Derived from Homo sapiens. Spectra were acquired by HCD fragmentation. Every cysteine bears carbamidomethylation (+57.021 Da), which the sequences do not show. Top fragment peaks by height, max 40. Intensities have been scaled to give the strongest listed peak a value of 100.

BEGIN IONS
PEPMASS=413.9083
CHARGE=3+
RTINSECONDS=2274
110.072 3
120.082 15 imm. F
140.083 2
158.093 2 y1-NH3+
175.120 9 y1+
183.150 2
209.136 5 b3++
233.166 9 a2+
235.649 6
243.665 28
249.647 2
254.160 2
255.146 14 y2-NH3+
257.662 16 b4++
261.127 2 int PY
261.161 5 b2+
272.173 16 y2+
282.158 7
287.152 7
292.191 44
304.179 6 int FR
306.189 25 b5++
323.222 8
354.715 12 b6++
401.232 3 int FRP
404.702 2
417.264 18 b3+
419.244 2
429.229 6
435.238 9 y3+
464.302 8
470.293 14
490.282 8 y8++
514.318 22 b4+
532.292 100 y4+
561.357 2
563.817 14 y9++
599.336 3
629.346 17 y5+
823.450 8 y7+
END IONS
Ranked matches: {"LFRPPPPYPR": "confident"}
Modified residues: none | Monoisotopic mass: 1238.6924 Da | Cleavages seen: 9 of 9 | From protein: Tyrosine-protein phosphatase non-receptor type 14 (PTPN14, Q15678) | Observed mass: 1238.703 Da | Order taken from the database: none